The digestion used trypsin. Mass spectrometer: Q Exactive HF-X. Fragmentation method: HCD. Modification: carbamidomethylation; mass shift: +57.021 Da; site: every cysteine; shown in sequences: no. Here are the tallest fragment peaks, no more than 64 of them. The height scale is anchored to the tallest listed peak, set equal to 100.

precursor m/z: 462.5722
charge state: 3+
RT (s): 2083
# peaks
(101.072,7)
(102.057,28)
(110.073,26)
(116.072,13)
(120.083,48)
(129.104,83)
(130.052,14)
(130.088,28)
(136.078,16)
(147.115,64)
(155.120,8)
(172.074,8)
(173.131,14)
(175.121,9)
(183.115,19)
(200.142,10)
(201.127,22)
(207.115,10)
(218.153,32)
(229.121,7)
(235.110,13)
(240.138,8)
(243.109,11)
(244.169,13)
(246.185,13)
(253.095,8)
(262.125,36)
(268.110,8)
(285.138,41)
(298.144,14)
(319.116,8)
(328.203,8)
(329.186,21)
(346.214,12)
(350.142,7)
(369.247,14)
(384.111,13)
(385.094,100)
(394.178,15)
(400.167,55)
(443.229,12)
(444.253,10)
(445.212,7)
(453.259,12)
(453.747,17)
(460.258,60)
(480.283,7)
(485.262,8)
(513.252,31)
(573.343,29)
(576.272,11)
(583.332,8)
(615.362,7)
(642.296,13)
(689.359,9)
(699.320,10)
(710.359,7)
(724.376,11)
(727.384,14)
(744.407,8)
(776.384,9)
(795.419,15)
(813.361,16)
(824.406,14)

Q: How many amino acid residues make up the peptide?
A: 12 residues long.

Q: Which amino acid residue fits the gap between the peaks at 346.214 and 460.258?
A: The residue matching the gap of 114.044 is asparagine (N), residue mass 114.043.

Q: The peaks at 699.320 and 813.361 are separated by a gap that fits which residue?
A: Observed 114.041, residue mass 114.043, matched to asparagine (N).

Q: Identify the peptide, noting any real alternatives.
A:
1) FHDLEGNLNQAK: 0.99

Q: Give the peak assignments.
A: y1-18 at 129.10; y1 at 147.12; y4 at 460.26; b3 at 400.17; F immonium at 120.08; b2 at 285.14; y2 at 218.15; b4 at 513.25; y5 at 573.34; y1-17 at 130.09; E immonium at 102.06; H immonium at 110.07; y2-17 at 201.13; y3-17 at 329.19; b7 at 813.36; y7-17 at 727.38; b5 at 642.30; y4-17 at 443.23; y3 at 346.21; b10-17^2 at 576.27; y2-18 at 200.14; b6 at 699.32; y3-18 at 328.20; internal HD at 253.10; y9-17^2 at 485.26; y7 at 744.41; internal GN at 172.07; internal DL at 229.12; Q immonium at 101.07

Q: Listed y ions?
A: y1, y2, y3, y4, y5 and y7.